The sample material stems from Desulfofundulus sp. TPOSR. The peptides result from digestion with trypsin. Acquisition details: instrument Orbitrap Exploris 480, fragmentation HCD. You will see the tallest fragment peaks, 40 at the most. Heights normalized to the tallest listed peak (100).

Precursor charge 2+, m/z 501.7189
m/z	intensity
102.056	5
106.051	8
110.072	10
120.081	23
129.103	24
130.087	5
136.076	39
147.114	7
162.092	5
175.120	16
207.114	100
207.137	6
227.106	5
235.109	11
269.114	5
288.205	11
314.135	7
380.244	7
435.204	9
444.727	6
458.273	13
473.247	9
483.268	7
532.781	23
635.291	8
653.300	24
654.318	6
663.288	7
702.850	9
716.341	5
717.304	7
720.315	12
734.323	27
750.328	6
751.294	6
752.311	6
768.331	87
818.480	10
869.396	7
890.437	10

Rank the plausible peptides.
SFDGRGNYS
Estimated probability: 95%

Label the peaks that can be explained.
106.05 is y1 +S, 269.11 is y2 +Y, 653.30 is y6, 768.33 is y7 +D, 235.11 is b2 +SF, 734.32 is b7, 635.29 is y6-H2O, 750.33 is y7-H2O, 751.29 is y7-NH3, 717.30 is b7-NH3, 207.11 is a2, 120.08 is imm. F, 136.08 is imm. Y

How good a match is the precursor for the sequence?
The m/z calculates to 501.7174, so the error is +3.0 ppm.